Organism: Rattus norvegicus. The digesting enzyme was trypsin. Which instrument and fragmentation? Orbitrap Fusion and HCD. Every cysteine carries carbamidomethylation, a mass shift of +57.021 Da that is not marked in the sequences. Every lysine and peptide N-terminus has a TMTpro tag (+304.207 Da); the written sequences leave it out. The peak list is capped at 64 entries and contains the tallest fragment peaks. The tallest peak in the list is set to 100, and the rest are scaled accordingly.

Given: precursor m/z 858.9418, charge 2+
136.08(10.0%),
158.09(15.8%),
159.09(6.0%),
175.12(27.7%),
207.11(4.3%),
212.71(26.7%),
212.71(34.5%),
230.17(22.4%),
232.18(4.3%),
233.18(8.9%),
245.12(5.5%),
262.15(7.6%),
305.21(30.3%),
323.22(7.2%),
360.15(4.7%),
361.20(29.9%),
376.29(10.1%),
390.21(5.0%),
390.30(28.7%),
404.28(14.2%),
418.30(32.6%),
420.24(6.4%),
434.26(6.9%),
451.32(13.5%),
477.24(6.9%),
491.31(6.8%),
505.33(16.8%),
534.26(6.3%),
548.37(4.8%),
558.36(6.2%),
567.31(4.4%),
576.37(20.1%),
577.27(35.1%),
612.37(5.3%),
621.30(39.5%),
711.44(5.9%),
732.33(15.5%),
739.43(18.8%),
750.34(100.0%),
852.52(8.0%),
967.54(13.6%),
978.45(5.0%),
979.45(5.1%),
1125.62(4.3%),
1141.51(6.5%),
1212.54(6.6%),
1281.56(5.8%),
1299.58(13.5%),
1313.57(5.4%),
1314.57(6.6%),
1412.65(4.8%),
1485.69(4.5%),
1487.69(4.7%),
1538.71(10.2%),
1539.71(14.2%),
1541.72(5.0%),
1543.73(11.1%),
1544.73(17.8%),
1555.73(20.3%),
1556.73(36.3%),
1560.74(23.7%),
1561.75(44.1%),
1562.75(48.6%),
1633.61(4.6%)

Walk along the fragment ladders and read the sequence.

Precursor m/z 858.9418, charge 2+, neutral mass 1715.869 Da.

We read the y series from the C-terminus, starting from water plus a proton (19.018):
y1 175.12: +156.10 = R
y2 262.15: +87.03 = S
y3 390.21: +128.06 = Q
y4 477.24: +87.03 = S
y5 534.26: +57.02 = G
y6 621.30: +87.04 = S
y7 750.34: +129.04 = E
y9 978.45: +228.11 = a gap that may be D + L/I, or E + V, or M + P (this step gives no order)
y10 1141.51: +163.06 = Y
y11 1212.54: +71.03 = A
y12 1299.58: +87.04 = S
From the final y ion to the full peptide (MH+): 417.30 = L/I with the terminal +304.21

The b-ion series, read from the N-terminus, with a start of 1.007 (one proton):
b1 418.30: +417.29 = L/I with the terminal +304.21
b2 505.33: +87.03 = S
b3 576.37: +71.04 = A
b4 739.43: +163.06 = Y
b5 852.52: +113.09 = L/I
b6 967.54: +115.02 = D

Answer: the peptide is LSAYLDESGSQSR, with calculated mass 1715.865 Da. The mass differences alone cannot distinguish L from I.

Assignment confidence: 99%
Peak annotations: 136.08 -> imm(Y); 158.09 -> y1-NH3; 175.12 -> y1; 245.12 -> y2-NH3; 262.15 -> y2; 305.21 -> whole tag; 360.15 -> int SGSQ; 390.21 -> y3; 390.30 -> a1; 418.30 -> b1; 477.24 -> y4; 505.33 -> b2; 534.26 -> y5; 548.37 -> a3; 558.36 -> b3-H2O; 576.37 -> b3; 621.30 -> y6; 711.44 -> a4; 732.33 -> y7-H2O; 739.43 -> b4; 750.34 -> y7; 852.52 -> b5; 967.54 -> b6; 978.45 -> y9; 979.45 -> y9 13C; 1141.51 -> y10; 1212.54 -> y11; 1281.56 -> y12-H2O; 1299.58 -> y12